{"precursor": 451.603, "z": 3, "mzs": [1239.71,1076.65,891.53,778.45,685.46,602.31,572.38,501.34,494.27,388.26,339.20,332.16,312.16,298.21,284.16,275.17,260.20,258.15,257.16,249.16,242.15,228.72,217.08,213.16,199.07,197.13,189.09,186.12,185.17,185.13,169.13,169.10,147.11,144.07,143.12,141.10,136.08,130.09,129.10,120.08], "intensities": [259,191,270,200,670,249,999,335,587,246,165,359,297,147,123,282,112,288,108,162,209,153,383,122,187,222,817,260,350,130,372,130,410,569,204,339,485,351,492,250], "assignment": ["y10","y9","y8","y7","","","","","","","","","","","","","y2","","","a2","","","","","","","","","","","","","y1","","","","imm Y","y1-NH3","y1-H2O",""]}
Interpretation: IYK(cam)IGQGYLIK (moderate, 70%) or (cam)-IYKIGQGYLIK (very low, 20%)
Protein match: Large ribosomal subunit protein uL3 (Rpl3, P27659)
Protein positions: 284-294
Observed mass: 1351.787 Da

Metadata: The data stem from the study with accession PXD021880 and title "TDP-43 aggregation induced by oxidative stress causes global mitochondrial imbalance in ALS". Sample species: Mus musculus. Enzyme used for proteolysis: trypsin. Instrument used: Q Exactive HF. The software merged each recognised isotope cluster into one peak at charge 1.